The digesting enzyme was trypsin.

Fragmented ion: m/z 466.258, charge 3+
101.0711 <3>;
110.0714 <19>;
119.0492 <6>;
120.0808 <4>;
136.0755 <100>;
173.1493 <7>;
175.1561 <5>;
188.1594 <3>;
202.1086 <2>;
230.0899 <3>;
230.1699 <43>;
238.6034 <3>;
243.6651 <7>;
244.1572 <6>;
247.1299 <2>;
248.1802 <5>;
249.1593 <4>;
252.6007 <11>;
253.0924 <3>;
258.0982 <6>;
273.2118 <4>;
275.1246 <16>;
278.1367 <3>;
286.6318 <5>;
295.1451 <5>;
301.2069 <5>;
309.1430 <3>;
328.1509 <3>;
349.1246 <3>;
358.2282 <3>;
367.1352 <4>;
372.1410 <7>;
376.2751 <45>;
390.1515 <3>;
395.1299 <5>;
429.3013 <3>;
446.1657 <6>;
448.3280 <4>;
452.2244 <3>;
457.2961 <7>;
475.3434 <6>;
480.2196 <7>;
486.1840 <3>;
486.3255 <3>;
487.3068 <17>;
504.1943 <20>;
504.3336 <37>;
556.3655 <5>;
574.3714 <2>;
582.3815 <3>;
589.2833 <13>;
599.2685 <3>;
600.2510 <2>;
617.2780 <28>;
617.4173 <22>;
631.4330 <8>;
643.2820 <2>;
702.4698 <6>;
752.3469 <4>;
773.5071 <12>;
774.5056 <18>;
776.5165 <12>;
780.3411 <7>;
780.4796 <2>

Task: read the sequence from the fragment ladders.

Precursor m/z 466.258 at 3+ works out to 1395.752 Da neutral mass.

y-ion series, C-terminus onward, starting at 19.018 (water plus a proton):
y1 376.2751: +357.2573 = K(+229.16)
y2 504.3336: +128.0585 = Q
y3 617.4173: +113.0837 = L/I
y4 780.4796: +163.0623 = Y
Gap from the last y ion to MH+: 616.28 = residues not identified by this step

Take a proton (1.007) as the start and read the b series from the N-terminus:
b2 275.1246: +274.1173 = a mass that would fit H + H
b3 390.1515: +115.0269 = D
b4 504.1943: +114.0428 = N
b5 617.2780: +113.0837 = L/I
b6 780.3411: +163.0631 = Y
Remaining mass between the last b ion and MH+ - H2O: 598.41 = residues not identified by this step

That gives [274.1173]DNLYLQK[TMT6plex]; these steps do not settle the rest. I and L are not distinguished.

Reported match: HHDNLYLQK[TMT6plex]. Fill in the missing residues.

Gap 274.1173 -> HH (274.118)
The whole peptide comes to 1395.746 Da, against 1395.752 measured.

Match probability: 0.99
Assigned peaks: immonium Y (136.0755) | y1 (376.2751) | cleaved tag (230.1699) | y2 (504.3336) | b5 (617.2780) | y3 (617.4173) | b4 (504.1943) | immonium H (110.0714) | y2-NH3 (487.3068) | b2 (275.1246) | a5 (589.2833) | b4(2+) (252.6007) | b6 (780.3411) | int HDNL (480.2196) | b3-H2O (372.1410) | y2-NH3(2+) (244.1572) | a6 (752.3469) | int HDN (367.1352) | y2-H2O (486.3255) | immonium Q (101.0711) | int HD (253.0924) | b3 (390.1515) | b5-H2O (599.2685) | b5(2+) (309.1430) | b4-H2O (486.1840) | a2 (247.1299) | b5-NH3 (600.2510) | y4 (780.4796)